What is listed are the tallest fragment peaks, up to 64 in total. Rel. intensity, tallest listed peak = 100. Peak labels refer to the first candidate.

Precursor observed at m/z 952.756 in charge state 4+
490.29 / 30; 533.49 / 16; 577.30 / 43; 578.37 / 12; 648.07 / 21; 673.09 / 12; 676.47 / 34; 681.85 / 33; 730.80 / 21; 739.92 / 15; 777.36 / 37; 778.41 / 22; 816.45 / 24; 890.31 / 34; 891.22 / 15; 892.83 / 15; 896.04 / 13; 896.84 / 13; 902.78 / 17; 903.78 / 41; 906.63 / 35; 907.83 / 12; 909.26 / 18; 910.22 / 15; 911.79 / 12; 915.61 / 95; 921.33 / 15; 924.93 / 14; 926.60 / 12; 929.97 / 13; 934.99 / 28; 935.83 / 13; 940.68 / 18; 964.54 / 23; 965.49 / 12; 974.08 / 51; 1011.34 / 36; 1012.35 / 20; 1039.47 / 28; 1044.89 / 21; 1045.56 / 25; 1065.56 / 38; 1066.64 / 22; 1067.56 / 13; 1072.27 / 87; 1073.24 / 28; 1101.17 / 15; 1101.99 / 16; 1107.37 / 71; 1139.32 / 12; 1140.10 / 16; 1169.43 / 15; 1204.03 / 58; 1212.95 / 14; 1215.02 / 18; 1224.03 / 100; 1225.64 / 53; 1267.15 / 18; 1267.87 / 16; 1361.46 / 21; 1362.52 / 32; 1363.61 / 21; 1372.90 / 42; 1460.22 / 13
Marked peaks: 490.29 [y3], 577.30 [y4], 676.47 [y5], 777.36 [y6], 890.31 [y7], 1224.03 [y22++], 1267.15 [y23++], 964.54 [b9], 1065.56 [b10], 533.49 [b10++], 1362.52 [b13], 681.85 [b13++], 1225.64 [b23++], 940.68 [b27+++], 1460.22 [b28++], 1011.34 [b19++ or b29+++], 578.37 [y4 iso1], 778.41 [y6 iso1], 891.22 [y7 iso1], 965.49 [b9 iso1], 1066.64 [b10 iso1], 1363.61 [b13 iso1]
Possible identities: {"DAPIVNRVVTPLSPPTNLHLEANPDTGVLTVSWER": "fairly high"}
Modified residues: none | Explained intensity: 38% | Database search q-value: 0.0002 | Precursor neutral mass: 3806.995 Da | Order taken from the database: D1-V9, P11-L12, P14-N23, P24-G27, W33-R35

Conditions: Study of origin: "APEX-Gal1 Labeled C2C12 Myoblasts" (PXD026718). The specimen is from Mus musculus. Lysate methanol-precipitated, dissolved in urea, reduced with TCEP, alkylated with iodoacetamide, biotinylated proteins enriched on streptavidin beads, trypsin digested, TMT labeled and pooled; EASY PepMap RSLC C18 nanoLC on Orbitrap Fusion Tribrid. Sample details: strain: C2C12; material: myoblast cells; treatment: APEX-galectin-1 proximity labeling; extract: streptavidin enrichment of biotinylated proteins. Peptides were produced with trypsin as the protease. How were the spectra acquired? On Orbitrap Fusion, using CID. MS2 resolution: low (0.5 m/z tolerance).